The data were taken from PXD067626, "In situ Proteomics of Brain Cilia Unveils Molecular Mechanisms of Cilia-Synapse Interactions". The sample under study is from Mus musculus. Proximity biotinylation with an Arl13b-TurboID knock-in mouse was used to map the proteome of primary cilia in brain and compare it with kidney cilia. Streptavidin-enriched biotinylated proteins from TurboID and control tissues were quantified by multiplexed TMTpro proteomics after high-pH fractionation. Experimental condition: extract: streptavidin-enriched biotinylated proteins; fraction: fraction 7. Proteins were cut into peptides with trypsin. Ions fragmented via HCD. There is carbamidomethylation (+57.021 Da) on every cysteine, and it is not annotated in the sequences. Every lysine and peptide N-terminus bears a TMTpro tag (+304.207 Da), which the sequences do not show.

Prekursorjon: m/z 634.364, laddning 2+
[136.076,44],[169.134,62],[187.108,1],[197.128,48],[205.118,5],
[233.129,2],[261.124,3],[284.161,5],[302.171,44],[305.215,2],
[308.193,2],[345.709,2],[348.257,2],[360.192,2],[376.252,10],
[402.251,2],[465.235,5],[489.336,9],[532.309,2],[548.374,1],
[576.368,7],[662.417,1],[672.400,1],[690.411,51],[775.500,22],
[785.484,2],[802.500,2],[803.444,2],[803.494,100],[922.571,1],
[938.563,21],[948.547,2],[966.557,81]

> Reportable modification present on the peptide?
Nope.

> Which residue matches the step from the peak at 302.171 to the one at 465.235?
Measured gap 163.064 versus residue mass 163.063: a match to tyrosine (Y).

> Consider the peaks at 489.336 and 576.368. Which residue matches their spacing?
The observed gap, 87.032, agrees with the residue mass of serine (S), 87.032.

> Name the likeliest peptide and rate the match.
ALSGGLYPVS (0.99)

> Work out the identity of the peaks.
ion	m/z
b6	803.494
b7	966.557
internal PV-CO	169.134
b5	690.411
internal PV	197.128
y3	302.171
imm(Y)	136.076
a6	775.500
a7	938.563
b1	376.252
b2	489.336
b3	576.368
y3-H2O	284.161
y2	205.118
y4	465.235
internal YP	261.124
b6-H2O	785.484
b7-H2O	948.547
internal YP-CO	233.129
a1	348.257
internal YPV	360.192
whole tag	305.215
y2-H2O	187.108
a3	548.374
b5-H2O	672.400
a5	662.417

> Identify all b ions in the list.
b1, b2, b3, b5, b6 and b7.

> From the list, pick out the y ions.
y2, y3 and y4.

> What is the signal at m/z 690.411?
At m/z 690.411: b5, corresponding to the first 5 residues (ALSGG), charge 1+.

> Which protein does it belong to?
Ornithine aminotransferase, mitochondrial (Oat, P29758), residues 293 to 302.